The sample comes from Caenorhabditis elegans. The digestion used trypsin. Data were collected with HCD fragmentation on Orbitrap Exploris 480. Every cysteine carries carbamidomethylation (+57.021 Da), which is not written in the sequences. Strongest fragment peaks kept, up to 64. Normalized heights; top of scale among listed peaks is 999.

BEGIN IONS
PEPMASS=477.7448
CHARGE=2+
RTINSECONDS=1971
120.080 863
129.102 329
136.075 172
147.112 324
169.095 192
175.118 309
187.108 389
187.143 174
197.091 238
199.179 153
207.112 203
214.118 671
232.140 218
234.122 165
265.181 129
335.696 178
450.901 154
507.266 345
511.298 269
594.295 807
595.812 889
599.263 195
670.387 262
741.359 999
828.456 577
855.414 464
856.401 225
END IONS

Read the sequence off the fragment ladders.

For precursor m/z 477.7448 and charge 2+: neutral mass 953.475 Da.

From a start of water plus a proton (19.018), the y ions read from the C-terminal end:
y1 175.118: +156.100 = R
y2 232.140: +57.022 = G
y4 507.266: +275.126 = perhaps F + Q, or K + M(+15.99) (order unknown)
y5 594.295: +87.029 = S
y6 741.359: +147.064 = F
y7 855.414: +114.055 = N
MH+ minus the last y ion: 99.07 = V

These singly charged ions give only part of the sequence: VNFS[gap 275.126]GR.

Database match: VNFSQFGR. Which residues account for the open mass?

- QF: calculated 275.127, observed 275.126
Peptide mass: 953.472 Da (calculated).

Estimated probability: 0.99
Marked peaks: 120.08 = immonium F | 175.12 = y1+ | 197.09 = b2-NH3+ | 214.12 = b2+ | 232.14 = y2+ | 507.27 = y4+ | 594.30 = y5+ | 741.36 = y6+ | 855.41 = y7+